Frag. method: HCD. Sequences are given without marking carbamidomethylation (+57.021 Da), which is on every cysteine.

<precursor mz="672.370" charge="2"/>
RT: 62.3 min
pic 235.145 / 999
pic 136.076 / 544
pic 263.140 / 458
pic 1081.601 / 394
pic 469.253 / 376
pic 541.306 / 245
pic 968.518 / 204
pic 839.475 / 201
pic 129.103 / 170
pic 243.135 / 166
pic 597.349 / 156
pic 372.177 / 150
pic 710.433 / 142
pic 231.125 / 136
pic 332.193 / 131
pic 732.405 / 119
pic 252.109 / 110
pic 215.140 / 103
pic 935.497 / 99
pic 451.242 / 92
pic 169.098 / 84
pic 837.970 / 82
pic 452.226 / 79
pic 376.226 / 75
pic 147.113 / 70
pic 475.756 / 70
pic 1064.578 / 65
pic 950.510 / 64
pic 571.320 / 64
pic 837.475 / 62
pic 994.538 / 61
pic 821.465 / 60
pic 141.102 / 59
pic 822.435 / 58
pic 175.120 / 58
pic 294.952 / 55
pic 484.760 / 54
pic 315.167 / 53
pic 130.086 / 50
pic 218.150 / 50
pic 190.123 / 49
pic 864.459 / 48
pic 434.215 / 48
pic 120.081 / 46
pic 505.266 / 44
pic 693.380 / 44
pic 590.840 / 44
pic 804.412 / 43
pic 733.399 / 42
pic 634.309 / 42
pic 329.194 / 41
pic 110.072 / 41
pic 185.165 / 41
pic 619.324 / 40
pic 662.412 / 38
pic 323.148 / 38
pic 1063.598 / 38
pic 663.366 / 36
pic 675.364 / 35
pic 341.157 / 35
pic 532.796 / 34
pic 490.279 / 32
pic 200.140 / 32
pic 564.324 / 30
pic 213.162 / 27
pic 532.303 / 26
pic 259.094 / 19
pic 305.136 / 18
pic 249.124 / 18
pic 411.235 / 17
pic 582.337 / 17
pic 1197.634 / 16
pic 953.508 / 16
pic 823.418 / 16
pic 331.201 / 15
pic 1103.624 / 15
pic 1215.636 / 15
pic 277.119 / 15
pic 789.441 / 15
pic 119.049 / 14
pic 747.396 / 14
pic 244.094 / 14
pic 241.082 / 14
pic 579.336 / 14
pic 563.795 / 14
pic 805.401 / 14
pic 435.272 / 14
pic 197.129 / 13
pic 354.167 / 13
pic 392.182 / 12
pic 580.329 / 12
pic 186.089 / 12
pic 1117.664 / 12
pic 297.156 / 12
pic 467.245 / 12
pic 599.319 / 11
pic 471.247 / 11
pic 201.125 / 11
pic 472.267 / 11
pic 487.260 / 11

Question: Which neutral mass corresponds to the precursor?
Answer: (m/z − 1.00728) × 2 = 1342.725 Da.

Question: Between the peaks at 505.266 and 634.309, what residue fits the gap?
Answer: A residue mass of 129.043, that of glutamate (E), matches the observed gap of 129.043.

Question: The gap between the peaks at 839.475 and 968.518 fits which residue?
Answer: Gap 129.043: glutamate (E), residue mass 129.043.

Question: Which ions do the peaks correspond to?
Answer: H immonium (110.072) | y1-H2O (129.103) | y1-NH3 (130.086) | Y immonium (136.076) | y1 (147.113) | internal VL-CO (185.165) | internal NA (186.089) | y2-H2O (200.140) | y2-NH3 (201.125) | internal VL (213.162) | internal LE-CO (215.140) | y2 (218.150) | a2 (235.145) | internal EE-H2O (241.082) | internal LE (243.135) | internal HN (252.109) | internal EE (259.094) | b2 (263.140) | y3-NH3 (315.167) | internal HNA (323.148) | y3 (332.193) | internal LEE-H2O (354.167) | internal LEE (372.177) | b3 (376.226) | y7-H2O++ (411.235) | y4-H2O (451.242) | y4-NH3 (452.226) | y4 (469.253) | internal VLEE (471.247) | y8-H2O++ (475.756) | y8++ (484.760) | b4-H2O (487.260) | b4 (505.266) | y9-H2O++ (532.303) | y9-NH3++ (532.796) | y9++ (541.306) | b9++ (563.795) | y10++ (590.840) | y5 (597.349) | b10++ (599.319) | b5 (634.309) | p-H2O++ (663.366) | y6 (710.433) | b6 (747.396) | y7-H2O (821.465) | y7 (839.475) | y8-H2O (950.510) | y8 (968.518) | b8-H2O (994.538) | y9-H2O (1063.598) | y9-NH3 (1064.578) | y9 (1081.601) | b10 (1197.634)

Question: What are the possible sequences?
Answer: YVLEELKHNAK [99%]

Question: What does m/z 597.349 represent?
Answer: m/z 597.349 is labelled y5, which refers to the last 5 residues (KHNAK), charge 1+.

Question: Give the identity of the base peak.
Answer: Peak at m/z 235.145, assigned a2: the first 2 residues (YV), charge 1+, minus CO.

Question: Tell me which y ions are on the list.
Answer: y1, y2, y3, y4, y5, y6, y7, y8, y9 and y10.